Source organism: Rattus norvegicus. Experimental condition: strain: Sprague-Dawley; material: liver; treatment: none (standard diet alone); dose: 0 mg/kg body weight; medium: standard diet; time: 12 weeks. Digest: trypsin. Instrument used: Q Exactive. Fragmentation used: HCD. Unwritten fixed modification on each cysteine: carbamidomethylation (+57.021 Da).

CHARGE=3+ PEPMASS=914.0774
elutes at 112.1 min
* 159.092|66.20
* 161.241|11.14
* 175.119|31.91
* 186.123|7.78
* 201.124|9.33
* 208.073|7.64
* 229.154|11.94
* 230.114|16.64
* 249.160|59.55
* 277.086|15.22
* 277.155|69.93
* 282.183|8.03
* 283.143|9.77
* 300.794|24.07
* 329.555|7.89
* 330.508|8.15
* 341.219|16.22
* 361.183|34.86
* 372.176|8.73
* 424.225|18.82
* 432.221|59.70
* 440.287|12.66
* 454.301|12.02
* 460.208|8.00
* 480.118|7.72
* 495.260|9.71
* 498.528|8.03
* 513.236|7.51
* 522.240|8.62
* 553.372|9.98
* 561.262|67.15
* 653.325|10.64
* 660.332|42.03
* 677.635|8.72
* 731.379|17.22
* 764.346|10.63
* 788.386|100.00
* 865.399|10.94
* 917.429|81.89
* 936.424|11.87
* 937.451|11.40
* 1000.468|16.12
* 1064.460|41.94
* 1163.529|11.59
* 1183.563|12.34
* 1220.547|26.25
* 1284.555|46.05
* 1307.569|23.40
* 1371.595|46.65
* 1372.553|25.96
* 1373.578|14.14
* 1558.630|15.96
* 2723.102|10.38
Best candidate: IYFAGTETATQWSGYM[Oxidation]EGAVEAGER
Confidence: 0.99
Other candidates: -
PTMs: oxidation on M16
Elemental formula: C120H174N30O42S
Precursor mass error: -0.7 ppm
Bond coverage: 16 of 24
From protein: Amine oxidase [flavin-containing] A (Maoa, P21396)
Species: Rattus norvegicus
Peak labels: [(788.39, "y8"), (917.43, "y9"), (277.16, "b2"), (561.26, "y5"), (159.09, "Imm-W"), (432.22, "y4"), (249.16, "a2"), (1371.60, "y13"), (1284.56, "y12"), (660.33, "y6"), (1064.46, "y10"), (361.18, "y3"), (175.12, "y1"), (1220.55, "y12-CH4SO"), (424.23, "b3"), (731.38, "y7"), (230.11, "internal-TQ"), (1000.47, "y10-CH4SO"), (277.09, "internal-M[Oxidation]E"), (1183.56, "b11"), (1163.53, "y11-CH4SO"), (865.40, "b8-H2O"), (653.33, "b6"), (495.26, "b4")]